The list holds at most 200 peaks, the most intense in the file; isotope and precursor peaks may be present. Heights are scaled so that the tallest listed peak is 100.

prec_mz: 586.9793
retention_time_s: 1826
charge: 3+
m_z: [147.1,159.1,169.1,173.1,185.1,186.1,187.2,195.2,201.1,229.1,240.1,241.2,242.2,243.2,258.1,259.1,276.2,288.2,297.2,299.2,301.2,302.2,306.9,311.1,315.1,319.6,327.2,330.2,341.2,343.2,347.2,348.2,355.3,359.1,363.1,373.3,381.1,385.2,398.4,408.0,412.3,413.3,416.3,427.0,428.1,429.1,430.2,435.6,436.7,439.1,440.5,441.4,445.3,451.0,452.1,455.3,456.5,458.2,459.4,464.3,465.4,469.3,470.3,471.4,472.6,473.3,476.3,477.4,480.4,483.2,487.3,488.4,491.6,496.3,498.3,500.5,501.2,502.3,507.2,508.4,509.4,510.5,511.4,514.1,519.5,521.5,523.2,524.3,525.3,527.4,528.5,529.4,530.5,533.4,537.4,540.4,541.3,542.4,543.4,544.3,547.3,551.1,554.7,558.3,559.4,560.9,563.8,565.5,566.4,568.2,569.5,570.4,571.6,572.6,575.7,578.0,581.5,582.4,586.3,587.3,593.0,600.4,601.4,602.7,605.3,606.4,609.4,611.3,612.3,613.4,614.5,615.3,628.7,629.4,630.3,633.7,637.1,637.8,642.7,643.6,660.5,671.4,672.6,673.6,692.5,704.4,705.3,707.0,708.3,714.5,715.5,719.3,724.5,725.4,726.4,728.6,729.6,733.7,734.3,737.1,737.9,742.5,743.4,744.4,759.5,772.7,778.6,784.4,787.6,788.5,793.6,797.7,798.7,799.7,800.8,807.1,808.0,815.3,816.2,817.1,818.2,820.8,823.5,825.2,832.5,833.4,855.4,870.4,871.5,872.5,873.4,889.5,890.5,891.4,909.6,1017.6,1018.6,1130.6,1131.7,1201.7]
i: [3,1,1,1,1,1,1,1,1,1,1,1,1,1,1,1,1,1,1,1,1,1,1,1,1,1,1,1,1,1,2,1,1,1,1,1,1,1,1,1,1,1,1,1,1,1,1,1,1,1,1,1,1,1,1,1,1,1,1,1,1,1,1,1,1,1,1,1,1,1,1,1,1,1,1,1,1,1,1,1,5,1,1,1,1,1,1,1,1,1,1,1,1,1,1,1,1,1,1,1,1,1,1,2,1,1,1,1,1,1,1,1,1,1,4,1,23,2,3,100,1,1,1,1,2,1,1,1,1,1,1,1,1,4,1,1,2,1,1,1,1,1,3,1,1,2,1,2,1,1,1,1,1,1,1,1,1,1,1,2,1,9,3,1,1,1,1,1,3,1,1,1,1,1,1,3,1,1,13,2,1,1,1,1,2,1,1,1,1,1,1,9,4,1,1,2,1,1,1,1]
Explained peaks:
147.1: y1 +K
276.2: y2 +E
347.2: y3 +A
476.3: y4 +E
605.3: y5 +E
704.4: y6 +V
832.5: y7 +Q
889.5: y8 +G
445.3: y8++
1017.6: y9 +K
509.4: y9++
1130.6: y10 +I
672.6: y13++ +AAA
737.1: y14++ +E
787.6: y15++ +T
816.2: y16++ +G
186.1: b2 +KG
416.3: b4 +TE
487.3: b5 +A
558.3: b6 +A
629.4: b7 +A
464.3: b10++ +IKG
707.0: b14++
469.3: b5-H2O
541.3: b6-NH3
612.3: b7-NH3
742.5: b8 or b15++
488.4: b5 isotope
559.4: b6 isotope
606.4: y5 isotope
613.4: b7-NH3 isotope
630.3: b7 isotope
705.3: y6 isotope
833.4: y7 isotope
890.5: y8 isotope
1018.6: y9 isotope
1131.7: y10 isotope
Top hit: KGTEAAAIKGQVEEAEK
Assignment confidence: firm
Elemental formula: C74H127N21O28; Cleavages seen: 16 of 16; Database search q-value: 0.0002; From protein: Radical SAM domain protein (Ccel_1045, B8I9E7); Precursor neutral mass: 1757.916 Da

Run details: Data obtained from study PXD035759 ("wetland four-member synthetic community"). A four-species synthetic wetland community (cellulolytic fermenter, sulfate reducer, hydrogenotrophic and acetoclastic methanogens) was grown on cellulose for 7 days, with or without daily sulfate addition, to study cross-feeding and the response to sulfate intrusion. Conditions of this sample: organism: Ruminiclostridium cellulolyticum + Desulfovibrio vulgaris + Methanospirillum hungatei + Methanosaeta concilii; strain: H10 + Hildenborough + JF-1 + GP6; material: cells (quad-culture cell pellet); medium: modified VM medium with 10 g/L cellulose. Enzyme: trypsin. The instrument in this experiment was LTQ Orbitrap Elite; ions were fragmented by HCD. Fragment tolerance: 0.5 m/z.